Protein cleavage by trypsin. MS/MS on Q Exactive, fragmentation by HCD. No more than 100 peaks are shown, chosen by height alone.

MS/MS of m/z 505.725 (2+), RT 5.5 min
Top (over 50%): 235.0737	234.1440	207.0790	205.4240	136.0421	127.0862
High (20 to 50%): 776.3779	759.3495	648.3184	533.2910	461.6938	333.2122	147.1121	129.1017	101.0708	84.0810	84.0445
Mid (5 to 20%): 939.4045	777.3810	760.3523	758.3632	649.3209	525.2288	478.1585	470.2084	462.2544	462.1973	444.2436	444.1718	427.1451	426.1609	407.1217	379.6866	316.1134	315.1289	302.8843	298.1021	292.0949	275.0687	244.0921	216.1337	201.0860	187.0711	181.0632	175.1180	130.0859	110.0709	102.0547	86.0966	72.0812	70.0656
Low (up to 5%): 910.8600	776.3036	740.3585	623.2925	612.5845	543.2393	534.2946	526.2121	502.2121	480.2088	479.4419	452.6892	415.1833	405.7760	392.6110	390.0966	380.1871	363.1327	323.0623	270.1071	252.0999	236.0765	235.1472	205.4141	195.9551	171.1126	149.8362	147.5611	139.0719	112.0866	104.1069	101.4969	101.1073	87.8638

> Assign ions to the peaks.
147.1121 y1 +K; 234.1440 y2 +S; 333.2122 y3 +V; 462.2544 y4 +E; 533.2910 y5 +A; 648.3184 y6 +D; 776.3779 y7 +Q; 939.4045 y8 +M(diox); 470.2084 y8(2+); 235.0737 b2 +AM(diox); 363.1327 b3 +Q; 478.1585 b4 +D; 129.1017 y1-H2O; 130.0859 y1-NH3; 216.1337 y2-H2O; 444.2436 y4-H2O; 758.3632 y7-H2O; 759.3495 y7-NH3; 379.6866 y7-H2O(2+); 461.6938 y8-NH3(2+); 207.0790 a2; 187.0711 int(DA); 201.0860 int(AE); 244.0921 int(QD); 292.0949 int(M(diox)Q); 298.1021 int(DAE-H2O); 315.1289 int(QDA); 316.1134 int(DAE); 407.1217 int(M(diox)QD); 415.1833 int(DAEV); 444.1718 int(QDAE); 72.0812 immonium V; 84.0445 immonium E-H2O; 84.0810 immonium K-NH3; 101.0708 immonium Q; 101.1073 immonium K; 102.0547 immonium E; 235.1472 y2 13C; 236.0765 b2 13C; 380.1871 y7-H2O(2+) 13C; 462.1973 y8-NH3(2+) 13C; 534.2946 y5 13C; 649.3209 y6 13C; 760.3523 y7-NH3 13C; 777.3810 y7 13C

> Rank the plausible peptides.
AM(diox)QDAEVSK, 90%

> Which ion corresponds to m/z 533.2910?
At m/z 533.2910: y5, corresponding to the last 5 residues (AEVSK), charge 1+.

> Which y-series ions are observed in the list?
y1, y2, y3, y4, y5, y6, y7 and y8.